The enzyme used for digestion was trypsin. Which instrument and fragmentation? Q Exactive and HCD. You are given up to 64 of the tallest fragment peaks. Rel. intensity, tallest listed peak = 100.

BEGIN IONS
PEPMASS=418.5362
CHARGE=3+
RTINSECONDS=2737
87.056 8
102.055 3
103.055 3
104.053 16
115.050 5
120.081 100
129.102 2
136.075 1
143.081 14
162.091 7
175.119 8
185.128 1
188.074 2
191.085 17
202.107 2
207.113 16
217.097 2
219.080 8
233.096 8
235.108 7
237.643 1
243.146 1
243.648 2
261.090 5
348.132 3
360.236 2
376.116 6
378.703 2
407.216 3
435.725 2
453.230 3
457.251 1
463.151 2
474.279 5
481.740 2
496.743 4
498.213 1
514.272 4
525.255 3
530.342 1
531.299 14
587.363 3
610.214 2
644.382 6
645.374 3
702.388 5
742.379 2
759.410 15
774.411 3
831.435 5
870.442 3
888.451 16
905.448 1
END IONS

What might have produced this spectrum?
1. FSMEDLNK[GG]R (confident)

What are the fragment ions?
imm(N) at 87.056, imm(E) at 102.055, imm(M) at 104.053, imm(F) at 120.081, y1 at 175.119, int(SM-CO) at 191.085, a2 at 207.113, b2-H2O at 217.097, int(SM) at 219.080, int(ME-CO) at 233.096, b2 at 235.108, int(ME) at 261.090, int(MED) at 376.116, y6-H2O^2 at 435.725, int(SMED) at 463.151, y3-NH3 at 514.272, y3 at 531.299, b5 at 610.214, y4 at 644.382, y5-NH3 at 742.379, y5 at 759.410, y6-H2O at 870.442, y6 at 888.451

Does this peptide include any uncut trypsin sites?
No.

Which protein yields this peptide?
Cyclin-dependent kinase 18 (Cdk18, Q04899), residues 65 to 73.